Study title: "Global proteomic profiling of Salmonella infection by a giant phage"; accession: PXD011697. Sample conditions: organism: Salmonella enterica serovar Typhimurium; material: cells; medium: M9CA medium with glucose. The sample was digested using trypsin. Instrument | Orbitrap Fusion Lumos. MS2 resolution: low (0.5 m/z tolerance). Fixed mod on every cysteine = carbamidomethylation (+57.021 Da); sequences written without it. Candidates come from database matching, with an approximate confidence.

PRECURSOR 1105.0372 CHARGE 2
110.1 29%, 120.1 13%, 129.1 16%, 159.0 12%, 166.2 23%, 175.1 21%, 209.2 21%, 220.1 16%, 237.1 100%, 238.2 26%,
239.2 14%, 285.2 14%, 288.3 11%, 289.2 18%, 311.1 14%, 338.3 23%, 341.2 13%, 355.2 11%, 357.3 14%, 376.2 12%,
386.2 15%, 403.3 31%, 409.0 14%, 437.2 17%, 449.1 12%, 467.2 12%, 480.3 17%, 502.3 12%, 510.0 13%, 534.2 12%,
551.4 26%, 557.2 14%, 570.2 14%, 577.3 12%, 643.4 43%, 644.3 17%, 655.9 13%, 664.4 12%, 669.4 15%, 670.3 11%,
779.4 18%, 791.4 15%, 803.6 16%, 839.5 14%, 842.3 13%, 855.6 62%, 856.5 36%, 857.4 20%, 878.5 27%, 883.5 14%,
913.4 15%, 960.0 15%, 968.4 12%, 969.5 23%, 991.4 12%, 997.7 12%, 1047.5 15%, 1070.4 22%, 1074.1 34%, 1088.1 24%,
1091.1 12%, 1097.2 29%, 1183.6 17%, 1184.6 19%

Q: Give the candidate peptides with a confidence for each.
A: VHTEFNNNALTLPDYFTGR
How sure: confident, 99%

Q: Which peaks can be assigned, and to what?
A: y1+ 175.1; y4+ 480.3; y5+ 643.4; y7+ 855.6; y8+ 968.4; b2+ 237.1; b3+ 338.3; b4+ 467.2; b7+ 842.3; b4-H2O+ 449.1; a2+ 209.2; immonium H 110.1; immonium F 120.1; y5+ 13C 644.3; y7+ 13C 856.5

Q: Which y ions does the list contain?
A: y1, y4, y5, y7 and y8.

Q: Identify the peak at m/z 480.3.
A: m/z 480.3 is y4+: the last 4 residues (FTGR), charge 1+.

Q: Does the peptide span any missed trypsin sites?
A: Missed cleavages: none.